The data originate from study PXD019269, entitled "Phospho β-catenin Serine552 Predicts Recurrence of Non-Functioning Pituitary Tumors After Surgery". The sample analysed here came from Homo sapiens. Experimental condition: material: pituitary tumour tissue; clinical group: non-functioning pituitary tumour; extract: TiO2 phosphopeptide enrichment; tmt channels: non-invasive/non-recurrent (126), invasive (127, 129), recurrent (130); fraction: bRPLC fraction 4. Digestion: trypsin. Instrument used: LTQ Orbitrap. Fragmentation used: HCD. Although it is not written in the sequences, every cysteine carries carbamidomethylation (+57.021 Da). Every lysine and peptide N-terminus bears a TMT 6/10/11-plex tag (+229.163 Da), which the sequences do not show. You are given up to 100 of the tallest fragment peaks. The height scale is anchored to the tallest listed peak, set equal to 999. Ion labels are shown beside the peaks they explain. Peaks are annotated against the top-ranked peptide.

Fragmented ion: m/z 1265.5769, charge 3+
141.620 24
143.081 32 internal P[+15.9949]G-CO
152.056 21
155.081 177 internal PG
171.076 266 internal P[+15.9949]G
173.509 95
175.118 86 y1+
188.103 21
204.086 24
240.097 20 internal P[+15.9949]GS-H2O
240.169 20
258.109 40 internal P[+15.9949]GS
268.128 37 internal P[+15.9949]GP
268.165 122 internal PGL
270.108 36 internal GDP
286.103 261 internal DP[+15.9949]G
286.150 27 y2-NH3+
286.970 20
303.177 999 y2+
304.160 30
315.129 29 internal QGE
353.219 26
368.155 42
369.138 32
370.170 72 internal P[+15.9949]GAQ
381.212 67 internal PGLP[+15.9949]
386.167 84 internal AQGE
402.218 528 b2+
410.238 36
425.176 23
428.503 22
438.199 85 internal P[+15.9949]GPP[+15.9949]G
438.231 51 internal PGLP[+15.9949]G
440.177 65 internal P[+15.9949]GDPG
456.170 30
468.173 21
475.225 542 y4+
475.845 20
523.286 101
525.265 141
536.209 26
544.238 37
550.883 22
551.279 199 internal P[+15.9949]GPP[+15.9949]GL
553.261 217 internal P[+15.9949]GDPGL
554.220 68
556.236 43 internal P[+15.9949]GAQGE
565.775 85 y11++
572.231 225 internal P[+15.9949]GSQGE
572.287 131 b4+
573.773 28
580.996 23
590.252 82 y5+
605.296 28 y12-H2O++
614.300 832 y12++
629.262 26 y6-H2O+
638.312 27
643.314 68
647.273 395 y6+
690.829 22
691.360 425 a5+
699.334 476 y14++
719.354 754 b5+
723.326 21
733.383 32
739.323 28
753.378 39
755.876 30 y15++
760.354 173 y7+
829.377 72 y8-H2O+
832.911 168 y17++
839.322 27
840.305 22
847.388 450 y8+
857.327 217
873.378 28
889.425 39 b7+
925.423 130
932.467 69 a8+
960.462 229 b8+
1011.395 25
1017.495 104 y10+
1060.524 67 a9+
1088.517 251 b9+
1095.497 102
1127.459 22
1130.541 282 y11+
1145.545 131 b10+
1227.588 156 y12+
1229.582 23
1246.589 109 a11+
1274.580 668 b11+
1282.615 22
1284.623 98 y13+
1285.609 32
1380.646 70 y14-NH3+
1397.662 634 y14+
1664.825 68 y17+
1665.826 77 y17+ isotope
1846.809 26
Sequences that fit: {"GDP[+15.9949]GFP[+15.9949]GAQGEP[+15.9949]GSQGEP[+15.9949]GDPGLP[+15.9949]GPP[+15.9949]GLSIGDGDQR": "favoured, 70%"}
Observed mass: 3793.709 Da